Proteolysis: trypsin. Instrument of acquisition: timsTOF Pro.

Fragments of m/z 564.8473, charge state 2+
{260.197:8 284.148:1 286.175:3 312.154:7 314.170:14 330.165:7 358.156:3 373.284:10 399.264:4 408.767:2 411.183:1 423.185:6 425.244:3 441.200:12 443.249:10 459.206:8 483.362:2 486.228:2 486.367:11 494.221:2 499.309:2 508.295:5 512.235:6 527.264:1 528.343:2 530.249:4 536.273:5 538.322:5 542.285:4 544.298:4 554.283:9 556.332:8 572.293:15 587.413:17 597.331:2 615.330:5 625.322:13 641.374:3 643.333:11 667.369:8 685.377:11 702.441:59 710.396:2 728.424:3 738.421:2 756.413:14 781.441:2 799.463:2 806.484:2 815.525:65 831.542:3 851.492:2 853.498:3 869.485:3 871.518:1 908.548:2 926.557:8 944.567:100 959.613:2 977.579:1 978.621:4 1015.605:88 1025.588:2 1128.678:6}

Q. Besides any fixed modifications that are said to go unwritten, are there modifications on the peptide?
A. No, there is none to report.

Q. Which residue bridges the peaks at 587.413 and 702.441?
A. Gap: 115.028 | Match: aspartate (D) | Residue mass: 115.027

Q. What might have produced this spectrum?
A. {"IAEIDTIILK": "high, 99%"}

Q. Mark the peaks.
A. y2 = 260.197, a3 = 286.175, internal IDT-18 = 312.154, b3 = 314.170, internal IDT = 330.165, y3 = 373.284, y7-18^2 = 399.264, internal IDTI = 443.249, internal EIDT = 459.206, y4 = 486.367, y9-18^2 = 499.309, b5 = 542.285, parent-17^2 = 556.332, y5 = 587.413, b6-18 = 625.322, b6 = 643.333, y6 = 702.441, a7 = 728.424, b7 = 756.413, y7 = 815.525, b8-18 = 851.492, b8 = 869.485, y8-18 = 926.557, y8 = 944.567, y9 = 1015.605

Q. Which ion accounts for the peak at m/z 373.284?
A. The ion observed at m/z 373.284 is y3. It represents the last 3 residues (ILK), charge 1+.

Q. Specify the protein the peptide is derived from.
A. NusB antitermination factor (SAMN05444388_10659, A0A1M5PV24), residues 243 to 252 (not unique: other genes encoding it, 1).